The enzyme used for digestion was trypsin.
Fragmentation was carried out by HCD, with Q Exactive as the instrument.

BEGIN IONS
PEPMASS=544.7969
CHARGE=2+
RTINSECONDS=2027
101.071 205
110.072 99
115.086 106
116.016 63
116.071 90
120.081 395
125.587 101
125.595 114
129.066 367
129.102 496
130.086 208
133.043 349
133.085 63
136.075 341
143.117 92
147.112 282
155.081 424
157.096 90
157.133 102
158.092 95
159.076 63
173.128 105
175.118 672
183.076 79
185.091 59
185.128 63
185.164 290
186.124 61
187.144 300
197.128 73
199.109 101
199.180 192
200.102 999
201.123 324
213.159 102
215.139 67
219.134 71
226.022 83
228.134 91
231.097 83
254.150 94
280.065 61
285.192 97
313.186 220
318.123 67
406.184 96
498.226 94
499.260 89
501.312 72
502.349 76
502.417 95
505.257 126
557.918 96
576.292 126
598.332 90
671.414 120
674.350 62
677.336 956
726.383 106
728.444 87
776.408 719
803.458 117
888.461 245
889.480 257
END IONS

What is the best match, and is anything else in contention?
GAALVTAVAC[+57.0215]R 99%

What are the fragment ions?
* 175.118 = y1
* 406.184 = y3
* 505.257 = y4
* 576.292 = y5
* 677.336 = y6
* 776.408 = y7
* 889.480 = y8
* 129.066 = b2
* 200.102 = b3
* 313.186 = b4
* 158.092 = y1-17
* 318.123 = y2-17
* 101.071 = a2
* 285.192 = a4
* 157.133 = internal AL-28
* 173.128 = internal VT-28
* 185.128 = internal AL
* 185.164 = internal LV-28
* 201.123 = internal VT
* 213.159 = internal LV
* 133.043 = immonium C(cam)

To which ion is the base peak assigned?
The signal at m/z 200.102 is annotated b3: the first 3 residues (GAA), charge 1+.

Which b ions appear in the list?
b2, b3 and b4.